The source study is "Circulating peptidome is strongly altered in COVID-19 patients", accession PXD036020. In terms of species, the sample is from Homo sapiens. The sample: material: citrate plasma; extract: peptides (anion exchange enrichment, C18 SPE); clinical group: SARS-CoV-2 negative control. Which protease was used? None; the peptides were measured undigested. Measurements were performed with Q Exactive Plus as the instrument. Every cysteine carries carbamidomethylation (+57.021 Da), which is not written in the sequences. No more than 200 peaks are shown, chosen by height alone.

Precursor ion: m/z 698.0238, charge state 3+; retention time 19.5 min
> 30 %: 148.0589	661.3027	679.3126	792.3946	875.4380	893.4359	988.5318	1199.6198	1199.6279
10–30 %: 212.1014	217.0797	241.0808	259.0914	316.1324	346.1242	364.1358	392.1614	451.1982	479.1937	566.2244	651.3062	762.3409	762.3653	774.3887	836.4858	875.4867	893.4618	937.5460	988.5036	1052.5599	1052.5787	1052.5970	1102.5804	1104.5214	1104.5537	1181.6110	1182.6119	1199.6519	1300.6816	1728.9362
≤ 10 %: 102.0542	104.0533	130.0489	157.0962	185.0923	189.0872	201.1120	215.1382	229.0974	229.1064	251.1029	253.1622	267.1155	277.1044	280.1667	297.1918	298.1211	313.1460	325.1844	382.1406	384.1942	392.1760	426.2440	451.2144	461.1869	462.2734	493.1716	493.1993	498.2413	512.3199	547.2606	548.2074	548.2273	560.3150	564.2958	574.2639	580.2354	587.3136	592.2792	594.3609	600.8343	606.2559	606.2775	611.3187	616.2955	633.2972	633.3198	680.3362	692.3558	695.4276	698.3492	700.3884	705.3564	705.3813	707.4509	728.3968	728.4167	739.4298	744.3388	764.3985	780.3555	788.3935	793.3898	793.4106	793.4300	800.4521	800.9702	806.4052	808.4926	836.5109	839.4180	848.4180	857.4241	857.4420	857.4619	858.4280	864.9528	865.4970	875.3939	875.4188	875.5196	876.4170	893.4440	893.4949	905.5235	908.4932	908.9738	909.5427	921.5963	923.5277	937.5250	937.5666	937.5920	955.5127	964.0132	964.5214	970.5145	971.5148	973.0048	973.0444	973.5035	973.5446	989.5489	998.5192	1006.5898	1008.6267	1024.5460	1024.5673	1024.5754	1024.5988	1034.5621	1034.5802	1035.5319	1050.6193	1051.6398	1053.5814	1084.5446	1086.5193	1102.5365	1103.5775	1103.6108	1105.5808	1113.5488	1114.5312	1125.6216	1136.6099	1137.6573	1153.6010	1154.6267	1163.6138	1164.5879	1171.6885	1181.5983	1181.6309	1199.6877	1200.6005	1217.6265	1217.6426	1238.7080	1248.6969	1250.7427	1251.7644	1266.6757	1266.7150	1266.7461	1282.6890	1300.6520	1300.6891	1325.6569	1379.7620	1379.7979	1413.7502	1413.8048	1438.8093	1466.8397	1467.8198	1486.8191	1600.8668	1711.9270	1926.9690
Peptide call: SPMYSIITPNILRLESEE (confidence 99%)
Molecular formula: C92H150N22O31S
Precursor mass error: -3.0 ppm
Intensity explained: 56%
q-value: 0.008
Organism: Homo sapiens
Order not fixed by the main ion series: S1-P2
Assignments:
102.0542  Imm-E
104.0533  Imm-M
130.0489  y1-H2O
148.0589  y1
157.0962  a2
185.0923  b2
212.1014  internal PN
215.1382  internal IT
251.1029  internal YS
259.0914  y2-H2O
277.1044  y2
298.1211  b3-H2O
316.1324  b3
325.1844  internal PNI
346.1242  y3-H2O
364.1358  y3
382.1406  internal MYS
392.1614  internal PMY
451.1982  a4
461.1869  b4-H2O
479.1937  b4
493.1716  y4
512.3199  internal LRLE
548.2074  b5-H2O
566.2244  b5
592.2792  internal PMYSI
606.2559  y5
661.3027  b6-H2O
679.3126  b6
692.3558  p-NH3³⁺
744.3388  y6-H2O
762.3653  y6
764.3985  a7
774.3887  b7-H2O
792.3946  b7
800.4521  b14²⁺
857.4420  y7-H2O
858.4280  y7-NH3
875.4380  y7
893.4440  b8
908.4932  b16²⁺
964.0132  b17-H2O²⁺
964.5214  b17-H2O²⁺ iso1
970.5145  y8-H2O
971.5148  y8-H2O iso1
973.0048  b17²⁺
973.5035  b17²⁺ iso1
988.5318  y8
1084.5446  y9-H2O
1086.5193  b10-H2O
1102.5804  y9
1103.5775  y9 iso1
1104.5537  b10
1181.6110  y10-H2O
1182.6119  y10-H2O iso1
1199.6198  b11-H2O
1199.6279  y10
1200.6005  b11-NH3
1217.6426  b11
1282.6890  y11-H2O
1300.6816  y11
1413.7502  y12
1486.8191  b13
1711.9270  b15-NH3
1728.9362  b15
1926.9690  b17-H2O